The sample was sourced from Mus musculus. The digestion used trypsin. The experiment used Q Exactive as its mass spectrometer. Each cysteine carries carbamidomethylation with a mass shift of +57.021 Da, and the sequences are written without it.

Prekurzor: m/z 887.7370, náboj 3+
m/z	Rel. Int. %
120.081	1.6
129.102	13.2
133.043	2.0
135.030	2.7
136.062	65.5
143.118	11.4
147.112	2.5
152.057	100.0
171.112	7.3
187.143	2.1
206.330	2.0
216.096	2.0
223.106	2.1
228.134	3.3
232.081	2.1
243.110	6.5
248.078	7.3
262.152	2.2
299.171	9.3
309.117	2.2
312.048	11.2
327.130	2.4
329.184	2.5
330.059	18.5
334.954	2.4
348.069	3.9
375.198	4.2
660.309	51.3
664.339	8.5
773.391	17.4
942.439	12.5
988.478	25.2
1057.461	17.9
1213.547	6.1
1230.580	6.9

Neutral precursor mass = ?
Take the m/z, subtract 1.00728, multiply what remains by 3, and you get 2660.189 Da.

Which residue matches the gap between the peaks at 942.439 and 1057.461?
The difference is 115.022, which corresponds to aspartate (D), residue mass 115.027.

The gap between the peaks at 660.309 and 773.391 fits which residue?
Spacing 113.082 -> leucine or isoleucine (L/I), residue mass 113.084.

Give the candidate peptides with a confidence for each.
GIQVHEDYDCTLNQTNIGNNNNK
Match confidence: 0.99
Lower-ranked matches: nothing close

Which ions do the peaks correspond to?
mz,ion
129.10,y1-H2O+
133.04,imm C(cam)
143.12,a2+
147.11,y1+
171.11,b2+
216.10,int(TN)
228.13,int(QV)
243.11,int(NQ)
299.17,b3+
329.18,int(TLN)
375.20,y3+
660.31,y6+
664.34,b6+
773.39,y7+
942.44,b8+
988.48,y9+
1057.46,b9+
1213.55,y11-NH3+
1230.58,y11+